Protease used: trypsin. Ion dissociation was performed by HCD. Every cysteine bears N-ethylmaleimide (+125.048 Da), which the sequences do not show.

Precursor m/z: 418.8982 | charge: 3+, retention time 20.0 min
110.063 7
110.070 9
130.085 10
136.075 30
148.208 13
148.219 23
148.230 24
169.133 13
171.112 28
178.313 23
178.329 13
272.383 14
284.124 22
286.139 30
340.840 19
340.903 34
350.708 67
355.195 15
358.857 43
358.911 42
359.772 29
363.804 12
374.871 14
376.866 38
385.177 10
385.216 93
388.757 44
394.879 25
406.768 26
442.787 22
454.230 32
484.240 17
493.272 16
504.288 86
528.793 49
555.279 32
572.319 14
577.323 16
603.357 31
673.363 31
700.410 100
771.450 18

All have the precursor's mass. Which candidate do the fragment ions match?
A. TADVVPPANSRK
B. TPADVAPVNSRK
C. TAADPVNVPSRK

B - TPADVAPVNSRK. Match counts for b and y ions: 3 for A, 11 for B and 4 for C.

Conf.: 99%
Explained peaks: 504.288: y4; 603.357: y5; 700.410: y6; 350.708: y6²⁺; 771.450: y7; 493.272: y9²⁺; 528.793: y10²⁺; 577.323: y11²⁺; 385.216: y11³⁺; 385.177: b4; 484.240: b5; 555.279: b6; 130.085: y1-NH3; 171.112: a2; 284.124: int. PAD; 286.139: int. ADV; 454.230: int. PADVA